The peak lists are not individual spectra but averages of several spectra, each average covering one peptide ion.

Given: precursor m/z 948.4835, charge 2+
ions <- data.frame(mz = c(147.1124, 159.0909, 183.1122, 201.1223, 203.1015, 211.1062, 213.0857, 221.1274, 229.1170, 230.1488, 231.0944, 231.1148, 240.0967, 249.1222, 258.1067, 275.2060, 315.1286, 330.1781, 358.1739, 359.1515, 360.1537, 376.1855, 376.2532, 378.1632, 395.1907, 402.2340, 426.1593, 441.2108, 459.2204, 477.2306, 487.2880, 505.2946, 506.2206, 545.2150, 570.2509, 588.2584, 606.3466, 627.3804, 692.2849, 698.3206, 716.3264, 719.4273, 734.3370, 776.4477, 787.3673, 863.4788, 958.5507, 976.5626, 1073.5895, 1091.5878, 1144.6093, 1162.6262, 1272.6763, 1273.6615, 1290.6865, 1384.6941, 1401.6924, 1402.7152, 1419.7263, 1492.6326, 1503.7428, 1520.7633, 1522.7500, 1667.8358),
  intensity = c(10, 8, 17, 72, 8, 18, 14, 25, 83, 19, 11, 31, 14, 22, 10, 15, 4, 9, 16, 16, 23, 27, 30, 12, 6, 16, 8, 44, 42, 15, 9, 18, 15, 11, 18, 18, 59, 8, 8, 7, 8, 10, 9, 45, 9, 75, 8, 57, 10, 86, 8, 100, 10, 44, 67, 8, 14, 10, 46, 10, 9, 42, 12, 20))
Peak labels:
* 147.1124 = y1+
* 201.1223 = a2+
* 203.1015 = internal TE-CO
* 211.1062 = b2-H2O+
* 213.0857 = internal TE-H2O
* 221.1274 = internal FT-CO
* 229.1170 = b2+
* 230.1488 = internal TK
* 231.0944 = internal TE
* 231.1148 = internal FT-H2O
* 240.0967 = internal EQ-H2O
* 249.1222 = internal FT
* 258.1067 = internal EQ
* 275.2060 = y2+
* 315.1286 = internal QAD
* 358.1739 = b3-H2O+
* 359.1515 = internal TEQ
* 360.1537 = internal FTE-H2O
* 376.1855 = b3+
* 376.2532 = y3+
* 378.1632 = internal FTE
* 459.2204 = b4-H2O+
* 477.2306 = b4+
* 487.2880 = y4-H2O+
* 505.2946 = y4+
* 506.2206 = internal FTEQ
* 588.2584 = b5-H2O+
* 606.3466 = y5+
* 716.3264 = b6-H2O+
* 719.4273 = y6+
* 734.3370 = b6+
* 776.4477 = y7+
* 863.4788 = y8+
* 958.5507 = y9-H2O+
* 976.5626 = y9+
* 1091.5878 = y10+
* 1144.6093 = y11-H2O+
* 1162.6262 = y11+
* 1272.6763 = y12-H2O+
* 1273.6615 = y12-NH3+
* 1290.6865 = y12+
* 1419.7263 = y13+
* 1667.8358 = y15+
Top hit: EVFTEQADLSGITETKK - 0.99
Elemental formula: C82H134N20O31 | Monoisotopic mass: 1894.9524 Da | From protein: Serine protease inhibitor A3K (Serpina3k, P07759) | Residues: 335-351 | Organism: Mus musculus

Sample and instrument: The sample originates from Mus musculus. Spectra were acquired by HCD fragmentation.